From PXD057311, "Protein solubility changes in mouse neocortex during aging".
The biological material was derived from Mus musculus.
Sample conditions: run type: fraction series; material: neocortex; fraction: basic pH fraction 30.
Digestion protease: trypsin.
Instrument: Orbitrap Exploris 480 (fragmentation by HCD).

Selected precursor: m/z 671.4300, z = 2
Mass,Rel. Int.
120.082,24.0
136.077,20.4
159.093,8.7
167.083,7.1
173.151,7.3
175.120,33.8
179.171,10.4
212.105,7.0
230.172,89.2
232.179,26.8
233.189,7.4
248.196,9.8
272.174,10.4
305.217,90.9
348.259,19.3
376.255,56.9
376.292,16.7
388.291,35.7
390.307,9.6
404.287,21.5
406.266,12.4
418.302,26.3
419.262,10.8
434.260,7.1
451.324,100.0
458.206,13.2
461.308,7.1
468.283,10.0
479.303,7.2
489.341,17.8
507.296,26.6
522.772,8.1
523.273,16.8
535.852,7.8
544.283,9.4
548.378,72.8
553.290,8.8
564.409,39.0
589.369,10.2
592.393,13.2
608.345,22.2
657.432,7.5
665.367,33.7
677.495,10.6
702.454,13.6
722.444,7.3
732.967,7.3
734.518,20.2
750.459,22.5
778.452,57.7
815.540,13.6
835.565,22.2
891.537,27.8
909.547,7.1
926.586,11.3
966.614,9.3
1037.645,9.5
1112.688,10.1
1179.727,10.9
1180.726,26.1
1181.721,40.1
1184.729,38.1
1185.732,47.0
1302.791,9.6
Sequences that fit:
#1 (tmtpro)-AMTGLIK(tmtpro) 0.99
Molecular formula: C48[13C]14H110N10[15N]4O15S
Bond coverage: 6 of 6
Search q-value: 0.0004
Protein match: Nesprin-1 (Syne1, Q6ZWR6)
Taxon: Mus musculus
Observed mass: 1340.845 Da
Order not shown by the fragments: none
Marked peaks:
305.217	tag ion
348.259	a1
376.255	b1
451.324	y1
479.303	a2
507.296	b2
564.409	y2
608.345	b3
665.367	b4
677.495	y3
734.518	y4
750.459	a5
778.452	b5
835.565	y5
891.537	b6
966.614	y6